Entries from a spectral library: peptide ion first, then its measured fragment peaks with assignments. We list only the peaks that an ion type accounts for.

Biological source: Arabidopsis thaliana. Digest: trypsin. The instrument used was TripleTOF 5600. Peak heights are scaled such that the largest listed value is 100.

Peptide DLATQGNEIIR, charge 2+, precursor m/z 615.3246
moz:288.207 ab:9 annotation:y2; moz:300.156 ab:100 annotation:b3; moz:401.287 ab:9 annotation:y3; moz:414.200 ab:2 annotation:int(GNEI); moz:529.254 ab:2 annotation:b5; moz:530.329 ab:24 annotation:y4; moz:644.373 ab:3 annotation:y5; moz:701.394 ab:49 annotation:y6
moz:812.418 ab:5 annotation:y7-NH3; moz:930.494 ab:83 annotation:y8; moz:1001.533 ab:75 annotation:y9
Certainty: strong